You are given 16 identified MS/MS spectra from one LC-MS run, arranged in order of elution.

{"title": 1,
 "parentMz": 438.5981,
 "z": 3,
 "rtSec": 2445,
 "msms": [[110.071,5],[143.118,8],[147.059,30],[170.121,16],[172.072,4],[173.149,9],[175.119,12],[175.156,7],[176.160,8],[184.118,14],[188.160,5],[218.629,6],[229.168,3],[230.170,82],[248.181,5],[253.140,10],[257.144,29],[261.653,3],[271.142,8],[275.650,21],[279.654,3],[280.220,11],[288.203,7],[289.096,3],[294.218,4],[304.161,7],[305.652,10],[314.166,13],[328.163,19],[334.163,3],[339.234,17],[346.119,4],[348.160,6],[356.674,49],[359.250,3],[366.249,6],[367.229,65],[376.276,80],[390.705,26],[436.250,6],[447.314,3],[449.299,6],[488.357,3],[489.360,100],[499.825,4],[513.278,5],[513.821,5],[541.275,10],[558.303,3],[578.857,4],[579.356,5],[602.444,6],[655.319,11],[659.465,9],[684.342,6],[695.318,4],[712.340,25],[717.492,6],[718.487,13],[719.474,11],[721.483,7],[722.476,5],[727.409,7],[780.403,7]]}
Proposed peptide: [+229.1629]-HC[+71.0371]NGILK[+229.1629] 90%
Fragment annotation: Imm-H (110.071), int(NG) (172.072), b1²⁺ (184.118), tag ion (230.170), b2²⁺ (271.142), int(C[+71.0371]N) (289.096), b3²⁺ (328.163), a1 (339.234), int(C[+71.0371]NG) (346.119), b4-NH3²⁺ (348.160), b4²⁺ (356.674), y1-NH3 (359.250), b1 (367.229), y1 (376.276), y2 (489.360), a2 (513.278), b2 (541.275), y3 (602.444), b3 (655.319), y4 (659.465), a4 (684.342), b4-NH3 (695.318), b4 (712.340)

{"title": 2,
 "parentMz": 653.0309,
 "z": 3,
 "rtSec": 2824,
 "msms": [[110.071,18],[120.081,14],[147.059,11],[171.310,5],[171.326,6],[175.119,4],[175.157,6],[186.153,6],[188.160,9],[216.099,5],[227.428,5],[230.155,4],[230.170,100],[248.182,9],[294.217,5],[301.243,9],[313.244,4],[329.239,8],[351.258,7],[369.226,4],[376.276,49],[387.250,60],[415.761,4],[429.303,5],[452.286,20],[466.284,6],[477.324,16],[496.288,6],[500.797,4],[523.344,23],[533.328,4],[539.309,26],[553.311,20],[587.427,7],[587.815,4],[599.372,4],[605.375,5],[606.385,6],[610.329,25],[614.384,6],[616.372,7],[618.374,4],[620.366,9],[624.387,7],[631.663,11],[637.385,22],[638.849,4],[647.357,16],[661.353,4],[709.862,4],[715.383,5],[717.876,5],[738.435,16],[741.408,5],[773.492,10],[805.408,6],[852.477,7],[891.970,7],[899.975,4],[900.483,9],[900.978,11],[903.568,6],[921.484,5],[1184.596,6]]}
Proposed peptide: [+229.1629]-K[+229.1629]ADGTC[+71.0371]NTNFK[+229.1629] 90%
Fragment annotation: Imm-F (120.081), int(NT) (216.099), tag ion (230.170), b1²⁺ (294.217), y1 (376.276), b3²⁺ (387.250), b4²⁺ (415.761), b5²⁺ (466.284), y2 (523.344), b6²⁺ (553.311), b1 (587.427), b7²⁺ (610.329), y3-NH3 (620.366), y3 (637.385), precursor-NH3³⁺ (647.357), b9²⁺ (717.876), y4 (738.435), b3 (773.492), y5 (852.477), y8 (1184.596)

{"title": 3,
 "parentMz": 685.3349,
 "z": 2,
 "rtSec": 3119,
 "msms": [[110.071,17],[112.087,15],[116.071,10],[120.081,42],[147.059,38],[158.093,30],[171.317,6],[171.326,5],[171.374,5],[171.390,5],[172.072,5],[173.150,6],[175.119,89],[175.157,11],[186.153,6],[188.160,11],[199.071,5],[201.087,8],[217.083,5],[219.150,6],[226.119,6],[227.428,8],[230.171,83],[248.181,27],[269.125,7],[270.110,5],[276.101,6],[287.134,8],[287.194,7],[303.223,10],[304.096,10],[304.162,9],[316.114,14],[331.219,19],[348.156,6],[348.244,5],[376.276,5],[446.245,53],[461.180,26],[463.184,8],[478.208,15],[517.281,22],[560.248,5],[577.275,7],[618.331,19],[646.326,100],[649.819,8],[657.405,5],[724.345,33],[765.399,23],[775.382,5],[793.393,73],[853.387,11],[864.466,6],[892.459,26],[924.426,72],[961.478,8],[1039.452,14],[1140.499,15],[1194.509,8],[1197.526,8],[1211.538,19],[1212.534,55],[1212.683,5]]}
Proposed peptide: [+229.1629]-TDAEFVC[+71.0371]ER 90%
Fragment annotation: Imm-R-NH3 (112.087), Imm-F (120.081), y1-NH3 (158.093), y1 (175.119), int(AE) (201.087), tag ion (230.171), int(C[+71.0371]E-CO) (276.101), y2-NH3 (287.134), a1 (303.223), int(C[+71.0371]E) (304.096), y2 (304.162), int(DAE) (316.114), b1 (331.219), int(AEF) (348.156), b2 (446.245), y3-NH3 (461.180), int(DAEF) (463.184), y3 (478.208), b3 (517.281), y4-NH3 (560.248), y4 (577.275), a4 (618.331), b4 (646.326), y5 (724.345), a5 (765.399), b5-H2O (775.382), b5 (793.393), y6 (853.387), a6 (864.466), b6 (892.459), y7 (924.426), y8 (1039.452)

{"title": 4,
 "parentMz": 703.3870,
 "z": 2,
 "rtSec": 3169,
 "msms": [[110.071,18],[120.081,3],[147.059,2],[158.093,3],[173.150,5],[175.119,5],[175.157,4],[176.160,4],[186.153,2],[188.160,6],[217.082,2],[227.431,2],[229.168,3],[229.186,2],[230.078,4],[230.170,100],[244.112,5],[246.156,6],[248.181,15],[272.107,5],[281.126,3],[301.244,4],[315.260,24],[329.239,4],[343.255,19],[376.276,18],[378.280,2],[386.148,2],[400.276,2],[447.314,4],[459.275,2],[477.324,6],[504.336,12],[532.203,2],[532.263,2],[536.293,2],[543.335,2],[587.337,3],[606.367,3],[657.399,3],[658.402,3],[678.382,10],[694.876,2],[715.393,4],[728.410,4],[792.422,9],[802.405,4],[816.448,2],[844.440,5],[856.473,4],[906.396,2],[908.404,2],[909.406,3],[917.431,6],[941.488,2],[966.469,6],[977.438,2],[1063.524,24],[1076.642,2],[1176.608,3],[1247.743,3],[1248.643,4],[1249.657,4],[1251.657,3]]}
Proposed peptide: [+229.1629]-LPC[+71.0371]NC[+71.0371]GAK[+229.1629] 90%
Fragment annotation: tag ion (230.170), a1 (315.260), b1 (343.255), y1 (376.276), int(PC[+71.0371]N) (386.148), y2 (447.314), y3 (504.336), y7²⁺ (532.263), y4 (678.382), precursor-NH3²⁺ (694.876), y5 (792.422), y6 (966.469), y7 (1063.524)

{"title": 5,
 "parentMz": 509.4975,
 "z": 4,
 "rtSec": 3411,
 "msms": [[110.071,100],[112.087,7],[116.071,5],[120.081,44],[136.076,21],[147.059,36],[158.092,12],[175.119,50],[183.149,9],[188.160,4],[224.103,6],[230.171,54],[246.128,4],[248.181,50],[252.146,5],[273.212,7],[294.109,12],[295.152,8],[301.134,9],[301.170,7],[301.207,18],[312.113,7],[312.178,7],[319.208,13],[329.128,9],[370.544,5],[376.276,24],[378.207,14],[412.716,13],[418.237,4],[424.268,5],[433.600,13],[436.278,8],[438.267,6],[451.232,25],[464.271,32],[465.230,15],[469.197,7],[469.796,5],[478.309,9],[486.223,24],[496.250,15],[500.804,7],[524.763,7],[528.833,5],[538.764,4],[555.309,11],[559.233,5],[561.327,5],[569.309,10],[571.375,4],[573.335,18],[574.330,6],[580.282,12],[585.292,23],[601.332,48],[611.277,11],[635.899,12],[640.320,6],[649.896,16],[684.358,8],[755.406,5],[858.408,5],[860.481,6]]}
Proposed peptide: [+229.1629]-AYHPGC[+71.0371]FTC[+71.0371]VVC[+71.0371]HR 90%
Fragment annotation: Imm-H (110.071), Imm-R-NH3 (112.087), Imm-F (120.081), Imm-Y (136.076), y1-NH3 (158.092), y1 (175.119), tag ion (230.171), a1 (273.212), y2-NH3 (295.152), b3²⁺ (301.170), b1 (301.207), int(C[+71.0371]H) (312.113), y2 (312.178), int(PGC[+71.0371]) (329.128), b5²⁺ (378.207), a2 (436.278), b2 (464.271), b6²⁺ (465.230), y3-NH3 (469.197), y3 (486.223), b7²⁺ (538.764), a3 (573.335), b8-H2O²⁺ (580.282), y4 (585.292), b3 (601.332), y5 (684.358), b5 (755.406), y6 (858.408)

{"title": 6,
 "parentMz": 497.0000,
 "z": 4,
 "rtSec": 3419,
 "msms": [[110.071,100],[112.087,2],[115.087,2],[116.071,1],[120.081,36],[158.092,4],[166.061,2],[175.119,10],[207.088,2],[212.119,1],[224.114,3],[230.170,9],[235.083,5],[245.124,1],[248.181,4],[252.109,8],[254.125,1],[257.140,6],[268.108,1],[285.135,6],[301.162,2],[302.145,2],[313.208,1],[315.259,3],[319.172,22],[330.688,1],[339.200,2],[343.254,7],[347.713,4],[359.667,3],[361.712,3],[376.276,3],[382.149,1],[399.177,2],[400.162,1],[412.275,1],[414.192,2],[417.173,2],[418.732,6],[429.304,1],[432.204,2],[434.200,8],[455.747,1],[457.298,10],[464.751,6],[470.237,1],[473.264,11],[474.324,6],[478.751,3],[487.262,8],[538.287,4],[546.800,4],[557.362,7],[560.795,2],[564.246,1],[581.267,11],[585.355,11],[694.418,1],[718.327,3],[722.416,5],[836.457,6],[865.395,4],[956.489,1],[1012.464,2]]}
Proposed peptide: (tmt)-LNQHNHFFHFDGSR 99%
Fragment annotation: Imm-H (110.071), Imm-R-NH3 (112.087), Imm-F (120.081), y1-NH3 (158.092), y1 (175.119), int(HN-CO) (224.114), tag ion (230.170), y2-NH3 (245.124), int(HN) (252.109), int(HF-CO) (257.140), int(HF) (285.135), y3-H2O (301.162), y3-NH3 (302.145), a1 (315.259), y3 (319.172), b1 (343.254), y6²⁺ (359.667), b4²⁺ (361.712), int(NHF) (399.177), int(HFD) (400.162), y4-NH3 (417.173), b5²⁺ (418.732), a2 (429.304), int(HFF) (432.204), y4 (434.200), b2 (457.298), b6-NH3²⁺ (478.751), b6²⁺ (487.262), a3 (557.362), b7²⁺ (560.795), y5-NH3 (564.246), y5 (581.267), b3 (585.355), a4 (694.418), y6 (718.327), b4 (722.416), b5 (836.457), y7 (865.395), b6-NH3 (956.489), y8 (1012.464)

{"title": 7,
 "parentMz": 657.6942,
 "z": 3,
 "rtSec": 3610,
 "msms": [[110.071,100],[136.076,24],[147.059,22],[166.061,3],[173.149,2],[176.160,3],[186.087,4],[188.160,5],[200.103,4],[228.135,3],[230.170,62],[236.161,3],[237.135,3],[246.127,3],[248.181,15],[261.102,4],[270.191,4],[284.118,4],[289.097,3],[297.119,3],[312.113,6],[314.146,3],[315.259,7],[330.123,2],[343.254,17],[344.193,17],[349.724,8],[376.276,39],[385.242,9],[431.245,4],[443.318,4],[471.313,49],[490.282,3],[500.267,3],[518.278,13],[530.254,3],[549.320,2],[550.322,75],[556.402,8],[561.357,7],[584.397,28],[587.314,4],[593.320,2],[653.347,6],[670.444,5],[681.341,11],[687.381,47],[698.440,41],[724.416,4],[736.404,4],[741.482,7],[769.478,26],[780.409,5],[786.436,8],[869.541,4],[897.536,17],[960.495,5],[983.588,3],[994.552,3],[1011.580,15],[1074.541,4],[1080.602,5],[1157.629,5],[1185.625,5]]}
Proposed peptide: [+229.1629]-LQINAQNC[+71.0371]VHC[+71.0371]K[+229.1629] 90%
Fragment annotation: Imm-H (110.071), int(NA) (186.087), int(AQ) (200.103), int(IN) (228.135), tag ion (230.170), int(VH) (237.135), int(NC[+71.0371]-CO) (261.102), int(HC[+71.0371]-CO) (284.118), int(NC[+71.0371]) (289.097), int(HC[+71.0371]) (312.113), int(NAQ) (314.146), a1 (315.259), b1 (343.254), y3²⁺ (344.193), y1 (376.276), a2 (443.318), b2 (471.313), y2 (550.322), a3 (556.402), b3 (584.397), a4 (670.444), y3 (687.381), b4 (698.440), a5 (741.482), b5 (769.478), a6 (869.541), b6 (897.536), y5 (960.495), a7 (983.588), b7-NH3 (994.552), b7 (1011.580), y6 (1074.541), a8 (1157.629), b8 (1185.625)

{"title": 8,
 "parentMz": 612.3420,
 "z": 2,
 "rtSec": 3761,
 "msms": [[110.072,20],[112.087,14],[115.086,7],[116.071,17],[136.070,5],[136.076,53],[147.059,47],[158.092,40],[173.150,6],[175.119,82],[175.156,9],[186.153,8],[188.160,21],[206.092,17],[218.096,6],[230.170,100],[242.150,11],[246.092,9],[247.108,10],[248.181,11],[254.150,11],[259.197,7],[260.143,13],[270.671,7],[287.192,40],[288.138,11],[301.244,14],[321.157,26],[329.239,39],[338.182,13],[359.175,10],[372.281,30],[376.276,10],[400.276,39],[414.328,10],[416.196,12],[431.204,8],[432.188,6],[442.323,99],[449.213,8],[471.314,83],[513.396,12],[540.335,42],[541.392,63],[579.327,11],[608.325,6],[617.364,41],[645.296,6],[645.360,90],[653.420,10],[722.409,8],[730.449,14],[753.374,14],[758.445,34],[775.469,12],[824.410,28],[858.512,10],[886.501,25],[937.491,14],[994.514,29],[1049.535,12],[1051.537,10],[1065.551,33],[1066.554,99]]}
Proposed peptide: [+229.1629]-GIAC[+71.0371]LQYR 90%
Fragment annotation: Imm-R-NH3 (112.087), Imm-Y (136.076), y1-NH3 (158.092), y1 (175.119), tag ion (230.170), a1 (259.197), b1 (287.192), y2-NH3 (321.157), y2 (338.182), int(IAC[+71.0371]) (359.175), a2 (372.281), b2 (400.276), int(C[+71.0371]LQ) (416.196), y3-NH3 (449.213), b3 (471.314), y4 (579.327), a4 (617.364), b4 (645.360), a5 (730.449), y5 (753.374), b5 (758.445), y6 (824.410), a6 (858.512), b6 (886.501), y7 (937.491)

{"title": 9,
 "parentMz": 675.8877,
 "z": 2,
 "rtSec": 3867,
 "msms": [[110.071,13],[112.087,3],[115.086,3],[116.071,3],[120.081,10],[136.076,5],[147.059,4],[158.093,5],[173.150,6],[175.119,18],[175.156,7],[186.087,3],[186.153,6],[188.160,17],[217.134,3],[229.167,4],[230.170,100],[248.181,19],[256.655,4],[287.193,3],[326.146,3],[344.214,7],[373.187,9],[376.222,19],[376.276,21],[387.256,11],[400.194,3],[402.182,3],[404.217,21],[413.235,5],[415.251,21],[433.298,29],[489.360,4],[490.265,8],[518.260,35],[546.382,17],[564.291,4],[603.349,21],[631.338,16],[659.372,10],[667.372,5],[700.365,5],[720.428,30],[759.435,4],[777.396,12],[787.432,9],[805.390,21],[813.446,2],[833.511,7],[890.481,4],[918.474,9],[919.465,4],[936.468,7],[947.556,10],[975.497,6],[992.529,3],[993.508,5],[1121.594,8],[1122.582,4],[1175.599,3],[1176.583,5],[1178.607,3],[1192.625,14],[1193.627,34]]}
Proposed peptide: [+229.1629]-C[+71.0371]NIC[+71.0371]LGK[+229.1629] 90%
Fragment annotation: tag ion (230.170), a1 (376.222), y1 (376.276), int(NIC[+71.0371]) (402.182), b1 (404.217), y2 (433.298), a2 (490.265), b2 (518.260), y3 (546.382), a3 (603.349), b3 (631.338), precursor-NH3²⁺ (667.372), y4 (720.428), a4 (777.396), b4 (805.390), y5 (833.511), a5 (890.481), b5 (918.474), y6 (947.556), b6 (975.497)
Likely interfering peptide: (tmt)-GGAPFQFGGQR, 2+, precursor 675.86. Ions: y1 (175.119), b2 (344.214), b3 (415.251), y5 (564.291), b5 (659.372), b6 (787.432), y8 (936.468)

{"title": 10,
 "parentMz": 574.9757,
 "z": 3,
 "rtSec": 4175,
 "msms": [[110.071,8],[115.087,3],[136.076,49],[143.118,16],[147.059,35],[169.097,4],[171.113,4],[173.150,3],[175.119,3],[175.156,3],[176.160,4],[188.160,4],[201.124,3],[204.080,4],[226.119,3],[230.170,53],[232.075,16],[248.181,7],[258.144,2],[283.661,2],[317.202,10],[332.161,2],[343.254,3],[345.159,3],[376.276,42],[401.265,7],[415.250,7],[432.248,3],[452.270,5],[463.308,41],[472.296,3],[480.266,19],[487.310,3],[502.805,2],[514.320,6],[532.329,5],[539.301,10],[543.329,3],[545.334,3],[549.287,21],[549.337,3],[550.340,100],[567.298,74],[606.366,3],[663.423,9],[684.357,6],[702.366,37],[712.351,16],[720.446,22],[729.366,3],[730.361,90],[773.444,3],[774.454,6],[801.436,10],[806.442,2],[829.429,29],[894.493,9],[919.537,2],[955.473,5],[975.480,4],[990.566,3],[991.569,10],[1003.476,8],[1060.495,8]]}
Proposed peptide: [+229.1629]-SYSYVC[+71.0371]GISSK[+229.1629] 90%
Fragment annotation: Imm-Y (136.076), int(GI-CO) (143.118), int(GI) (171.113), int(IS) (201.124), int(C[+71.0371]G-CO) (204.080), tag ion (230.170), int(C[+71.0371]G) (232.075), int(GIS) (258.144), b1 (317.202), int(C[+71.0371]GI) (345.159), y1 (376.276), a2 (452.270), y2 (463.308), b2 (480.266), y3-H2O (532.329), a3 (539.301), b3-H2O (549.287), y3 (550.340), b3 (567.298), y4 (663.423), a4 (702.366), b4-H2O (712.351), y5 (720.446), b4 (730.361), a5 (801.436), b5 (829.429), y6 (894.493), a6 (975.480), b6 (1003.476), b7 (1060.495)

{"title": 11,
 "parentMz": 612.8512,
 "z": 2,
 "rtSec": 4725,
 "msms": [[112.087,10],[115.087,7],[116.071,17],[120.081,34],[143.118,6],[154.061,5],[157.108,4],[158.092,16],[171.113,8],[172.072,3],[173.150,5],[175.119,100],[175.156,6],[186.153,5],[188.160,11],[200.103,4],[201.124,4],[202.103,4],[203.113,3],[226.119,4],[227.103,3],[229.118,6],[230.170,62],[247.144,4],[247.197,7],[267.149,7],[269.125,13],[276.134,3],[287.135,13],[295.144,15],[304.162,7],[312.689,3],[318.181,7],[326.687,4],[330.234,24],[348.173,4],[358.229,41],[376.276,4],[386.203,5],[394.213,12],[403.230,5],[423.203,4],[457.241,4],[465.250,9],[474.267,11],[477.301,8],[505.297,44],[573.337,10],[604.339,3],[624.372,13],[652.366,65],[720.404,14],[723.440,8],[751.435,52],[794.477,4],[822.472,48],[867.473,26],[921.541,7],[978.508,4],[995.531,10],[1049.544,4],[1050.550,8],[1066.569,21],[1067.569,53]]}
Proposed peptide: (tmt)-QFFVAVER 99%
Fragment annotation: Imm-R-NH3 (112.087), Imm-F (120.081), int(VA-CO) (143.118), y1-H2O (157.108), y1-NH3 (158.092), int(VA) (171.113), y1 (175.119), int(VE-CO) (201.124), int(VE) (229.118), tag ion (230.170), int(FV) (247.144), int(FF-CO) (267.149), y2-NH3 (287.135), int(FF) (295.144), y2 (304.162), int(FVA) (318.181), a1 (330.234), b1 (358.229), y3-NH3 (386.203), int(FFV) (394.213), y3 (403.230), y4-NH3 (457.241), int(FFVA) (465.250), y4 (474.267), a2 (477.301), b2 (505.297), y5 (573.337), precursor-NH3²⁺ (604.339), a3 (624.372), b3 (652.366), y6 (720.404), a4 (723.440), b4 (751.435), a5 (794.477), b5 (822.472), y7 (867.473), b6 (921.541)

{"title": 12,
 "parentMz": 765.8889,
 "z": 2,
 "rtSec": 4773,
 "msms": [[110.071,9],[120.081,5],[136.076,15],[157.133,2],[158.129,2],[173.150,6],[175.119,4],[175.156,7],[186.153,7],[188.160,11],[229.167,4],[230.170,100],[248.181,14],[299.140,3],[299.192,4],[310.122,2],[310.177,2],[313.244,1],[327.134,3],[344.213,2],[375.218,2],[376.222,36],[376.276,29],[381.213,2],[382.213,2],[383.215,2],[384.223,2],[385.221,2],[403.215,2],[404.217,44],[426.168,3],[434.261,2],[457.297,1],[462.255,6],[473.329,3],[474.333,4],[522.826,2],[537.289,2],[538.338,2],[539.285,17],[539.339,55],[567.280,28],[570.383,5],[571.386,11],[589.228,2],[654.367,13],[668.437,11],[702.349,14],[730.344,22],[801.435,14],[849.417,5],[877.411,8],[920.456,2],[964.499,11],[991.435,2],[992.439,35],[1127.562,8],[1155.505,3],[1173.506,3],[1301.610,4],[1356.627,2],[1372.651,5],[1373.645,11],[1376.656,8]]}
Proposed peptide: [+229.1629]-C[+71.0371]YYFDYK[+229.1629] 90%
Fragment annotation: Imm-F (120.081), Imm-Y (136.076), tag ion (230.170), int(YY-CO) (299.140), int(YY) (327.134), a1 (376.222), y1 (376.276), b1 (404.217), int(YFD) (426.168), a2 (539.285), y2 (539.339), b2 (567.280), int(YYFD) (589.228), y3 (654.367), a3 (702.349), b3 (730.344), y4 (801.435), a4 (849.417), b4 (877.411), y5 (964.499), b5 (992.439), y6 (1127.562), b6 (1155.505)

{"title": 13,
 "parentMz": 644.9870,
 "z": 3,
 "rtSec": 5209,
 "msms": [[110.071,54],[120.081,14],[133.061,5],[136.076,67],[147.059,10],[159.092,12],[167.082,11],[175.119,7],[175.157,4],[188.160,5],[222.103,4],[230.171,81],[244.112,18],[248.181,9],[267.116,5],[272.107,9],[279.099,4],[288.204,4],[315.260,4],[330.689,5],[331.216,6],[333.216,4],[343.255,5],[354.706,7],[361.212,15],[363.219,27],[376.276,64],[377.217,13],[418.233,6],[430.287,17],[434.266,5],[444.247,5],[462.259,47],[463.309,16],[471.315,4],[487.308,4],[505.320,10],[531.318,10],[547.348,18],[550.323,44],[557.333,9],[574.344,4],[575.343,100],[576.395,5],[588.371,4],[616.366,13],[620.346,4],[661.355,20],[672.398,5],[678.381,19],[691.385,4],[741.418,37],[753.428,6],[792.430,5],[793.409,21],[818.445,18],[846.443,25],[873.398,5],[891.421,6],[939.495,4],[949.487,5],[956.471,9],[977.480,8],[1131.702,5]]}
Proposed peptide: [+229.1629]-MTLPC[+71.0371]MYDQC[+71.0371]K[+229.1629] 90%
Fragment annotation: Imm-Y (136.076), tag ion (230.171), int(PC[+71.0371]-CO) (244.112), int(PC[+71.0371]) (272.107), int(YD) (279.099), a1 (333.216), b1 (361.212), y1 (376.276), a2 (434.266), b2-H2O (444.247), b2 (462.259), a3 (547.348), y2 (550.323), b3-H2O (557.333), b3 (575.343), y3-NH3 (661.355), b4 (672.398), y3 (678.381), y4 (793.409), a5 (818.445), b5 (846.443), a6 (949.487), y5 (956.471), b6 (977.480)
Likely interfering peptide: (tmt)-TVWHIQFTADEK(tmt), 3+, precursor 645.02. Ions: b2 (430.287), y2 (505.320), b3 (616.366), y3 (620.346), y4 (691.385), b4 (753.428), y5 (792.430), y6 (939.495)

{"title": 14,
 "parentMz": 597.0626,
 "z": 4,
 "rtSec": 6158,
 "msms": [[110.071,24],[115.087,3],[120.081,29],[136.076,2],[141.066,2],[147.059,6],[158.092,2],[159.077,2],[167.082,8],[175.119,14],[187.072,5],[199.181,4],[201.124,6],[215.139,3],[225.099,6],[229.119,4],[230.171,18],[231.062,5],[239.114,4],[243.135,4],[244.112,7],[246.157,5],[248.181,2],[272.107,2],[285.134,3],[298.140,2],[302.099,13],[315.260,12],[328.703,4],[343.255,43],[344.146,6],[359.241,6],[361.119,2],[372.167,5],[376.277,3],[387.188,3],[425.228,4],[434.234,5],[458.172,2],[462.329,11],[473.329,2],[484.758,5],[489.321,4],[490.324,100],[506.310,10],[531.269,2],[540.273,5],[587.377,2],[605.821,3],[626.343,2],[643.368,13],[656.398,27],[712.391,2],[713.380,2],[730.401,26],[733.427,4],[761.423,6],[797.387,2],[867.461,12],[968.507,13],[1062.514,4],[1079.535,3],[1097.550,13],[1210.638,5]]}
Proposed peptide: [+229.1629]-LFPC[+71.0371]ADDLLETHSHFLAR 90%
Fragment annotation: Imm-H (110.071), Imm-F (120.081), y1-NH3 (158.092), int(AD-CO) (159.077), y1 (175.119), int(AD) (187.072), int(DL-CO) (201.124), int(LE-CO) (215.139), int(HS) (225.099), int(DL) (229.119), tag ion (230.171), int(DD) (231.062), int(TH) (239.114), int(LE) (243.135), int(PC[+71.0371]-CO) (244.112), y2 (246.157), int(PC[+71.0371]) (272.107), int(HF) (285.134), int(ADD) (302.099), a1 (315.260), b1 (343.255), int(DDL) (344.146), y3 (359.241), int(C[+71.0371]AD) (361.119), int(SHF) (372.167), y7-H2O²⁺ (425.228), y7²⁺ (434.234), int(PC[+71.0371]AD) (458.172), a2 (462.329), y8²⁺ (484.758), b2 (490.324), y4 (506.310), y9-H2O²⁺ (540.273), b3 (587.377), y10²⁺ (605.821), y5-NH3 (626.343), y5 (643.368), y6-H2O (712.391), y6-NH3 (713.380), y6 (730.401), a4 (733.427), b4 (761.423), y7 (867.461), y8 (968.507), b7 (1062.514), y9-H2O (1079.535), y9 (1097.550), y10 (1210.638)

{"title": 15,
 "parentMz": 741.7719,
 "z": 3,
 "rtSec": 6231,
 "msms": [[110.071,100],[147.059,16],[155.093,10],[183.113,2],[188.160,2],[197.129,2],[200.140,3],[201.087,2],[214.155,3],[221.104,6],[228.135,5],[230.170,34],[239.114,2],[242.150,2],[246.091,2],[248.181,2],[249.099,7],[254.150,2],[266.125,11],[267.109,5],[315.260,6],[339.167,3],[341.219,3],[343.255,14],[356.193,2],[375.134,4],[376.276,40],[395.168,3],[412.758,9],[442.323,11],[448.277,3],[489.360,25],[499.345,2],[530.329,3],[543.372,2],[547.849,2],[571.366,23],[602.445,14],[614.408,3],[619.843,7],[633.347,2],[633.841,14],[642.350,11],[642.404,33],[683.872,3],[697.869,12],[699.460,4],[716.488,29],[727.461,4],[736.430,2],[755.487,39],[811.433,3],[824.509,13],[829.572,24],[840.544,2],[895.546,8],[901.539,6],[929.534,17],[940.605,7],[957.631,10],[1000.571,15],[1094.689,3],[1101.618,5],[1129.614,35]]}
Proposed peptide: [+229.1629]-LVEALC[+71.0371]AEHQINLIK[+229.1629] 90%
Fragment annotation: Imm-H (110.071), int(IN-CO) (200.140), int(EA) (201.087), int(QI-CO) (214.155), int(IN) (228.135), tag ion (230.170), int(EH-CO) (239.114), int(QI) (242.150), int(C[+71.0371]A) (246.091), int(EH-H2O) (249.099), int(HQ) (266.125), int(EH) (267.109), a1 (315.260), int(INL) (341.219), b1 (343.255), int(QIN) (356.193), int(C[+71.0371]AE) (375.134), y1 (376.276), int(EHQ) (395.168), b2 (442.323), y2 (489.360), a3 (543.372), y7²⁺ (547.849), b3 (571.366), y3 (602.445), a4 (614.408), b9²⁺ (633.841), b4 (642.404), b10²⁺ (697.869), y4-NH3 (699.460), y4 (716.488), b5 (755.487), b12²⁺ (811.433), y5 (829.572), a6 (901.539), b6 (929.534), y6-NH3 (940.605), y6 (957.631), b7 (1000.571), y7 (1094.689), a8 (1101.618), b8 (1129.614)

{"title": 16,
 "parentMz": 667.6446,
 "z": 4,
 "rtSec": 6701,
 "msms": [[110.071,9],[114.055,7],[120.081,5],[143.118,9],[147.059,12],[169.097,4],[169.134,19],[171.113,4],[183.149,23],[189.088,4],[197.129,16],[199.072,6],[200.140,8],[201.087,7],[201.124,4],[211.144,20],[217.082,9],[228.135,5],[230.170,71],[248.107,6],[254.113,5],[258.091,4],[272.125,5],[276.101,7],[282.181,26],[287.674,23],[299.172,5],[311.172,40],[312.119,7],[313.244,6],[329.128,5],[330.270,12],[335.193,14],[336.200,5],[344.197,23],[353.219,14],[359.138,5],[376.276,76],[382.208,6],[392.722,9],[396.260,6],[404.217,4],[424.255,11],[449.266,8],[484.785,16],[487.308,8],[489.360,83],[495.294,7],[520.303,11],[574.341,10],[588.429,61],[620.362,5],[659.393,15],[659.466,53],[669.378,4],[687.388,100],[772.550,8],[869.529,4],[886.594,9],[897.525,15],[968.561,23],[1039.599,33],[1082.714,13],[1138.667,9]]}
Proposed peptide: [+42.0106]-ASEK[+229.1629]PLAAVTC[+71.0371]TAPVNIAVIK[+229.1629] 90%
Fragment annotation: b1 (114.055), int(AV-CO) (143.118), int(AP) (169.097), int(PV-CO) (169.134), int(AV) (171.113), int(PL-CO) (183.149), int(SE-CO) (189.088), int(PV) (197.129), int(SE-H2O) (199.072), int(NI-CO) (200.140), b2 (201.087), int(VT) (201.124), int(PL) (211.144), int(SE) (217.082), int(NI) (228.135), tag ion (230.170), int(TC[+71.0371]-CO) (248.107), int(TC[+71.0371]-H2O) (258.091), int(TC[+71.0371]) (276.101), int(PLA) (282.181), int(NIA) (299.172), int(PVN) (311.172), b3-H2O (312.119), b4-H2O²⁺ (335.193), b4²⁺ (344.197), int(PLAA) (353.219), y1 (376.276), int(APVN) (382.208), b5²⁺ (392.722), int(PVNI) (424.255), b6²⁺ (449.266), b7²⁺ (484.785), int(EK[+229.1629]) (487.308), y2 (489.360), int(PVNIA) (495.294), b8²⁺ (520.303), int(SEK[+229.1629]) (574.341), y3 (588.429), b10²⁺ (620.362), a4 (659.393), y4 (659.466), b4-H2O (669.378), b4 (687.388), y5 (772.550), a6 (869.529), y6 (886.594), b6 (897.525), b7 (968.561), b8 (1039.599), y8 (1082.714), b9 (1138.667)

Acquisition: This one is from Homo sapiens. Conditions of this sample: strain: HUDEP2; material: cells; mixed conditions: wild type and HBB knockout. Digestion was done with trypsin. Acquired on LTQ Orbitrap with HCD.